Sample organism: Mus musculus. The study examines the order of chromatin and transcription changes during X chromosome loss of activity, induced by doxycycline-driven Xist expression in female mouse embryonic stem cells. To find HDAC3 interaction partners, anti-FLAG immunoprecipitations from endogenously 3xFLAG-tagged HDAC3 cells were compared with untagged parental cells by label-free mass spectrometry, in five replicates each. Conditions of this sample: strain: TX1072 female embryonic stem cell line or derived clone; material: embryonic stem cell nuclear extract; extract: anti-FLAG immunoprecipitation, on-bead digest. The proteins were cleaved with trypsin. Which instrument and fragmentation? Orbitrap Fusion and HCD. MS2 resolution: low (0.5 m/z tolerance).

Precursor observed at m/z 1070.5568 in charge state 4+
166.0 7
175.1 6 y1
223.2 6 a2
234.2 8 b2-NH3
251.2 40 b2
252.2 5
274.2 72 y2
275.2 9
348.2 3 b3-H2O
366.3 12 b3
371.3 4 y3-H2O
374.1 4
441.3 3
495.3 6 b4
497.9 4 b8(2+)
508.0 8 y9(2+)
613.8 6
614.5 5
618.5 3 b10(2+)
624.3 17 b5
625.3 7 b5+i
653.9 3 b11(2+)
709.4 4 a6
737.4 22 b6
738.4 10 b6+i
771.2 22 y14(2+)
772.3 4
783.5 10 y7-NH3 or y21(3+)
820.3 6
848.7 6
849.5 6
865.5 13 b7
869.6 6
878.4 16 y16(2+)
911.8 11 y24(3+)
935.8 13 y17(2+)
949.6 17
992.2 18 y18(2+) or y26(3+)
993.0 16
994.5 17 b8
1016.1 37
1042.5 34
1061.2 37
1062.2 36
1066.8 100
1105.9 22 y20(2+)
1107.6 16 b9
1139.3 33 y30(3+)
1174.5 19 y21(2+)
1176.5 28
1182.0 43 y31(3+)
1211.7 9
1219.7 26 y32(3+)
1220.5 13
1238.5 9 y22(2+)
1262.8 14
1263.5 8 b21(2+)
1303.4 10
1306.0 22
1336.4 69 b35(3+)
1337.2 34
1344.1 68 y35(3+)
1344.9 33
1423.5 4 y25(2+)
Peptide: LHDEEIQELQAQIQEQHVQIDVDVSKPDLTAALRDVR, 99%
Modified residues: none | Precursor error: +2.3 ppm | Share of listed intensity explained: 57% | Cleavages seen: 21 of 36 | From protein: Vimentin (Vim, P20152) | Residues: 237-273 | Protein's organism: Mus musculus | Residues the ladder does not order: L1-H2, Q14-E15, V18-I20, V22-D23, V24-D28, L29-D35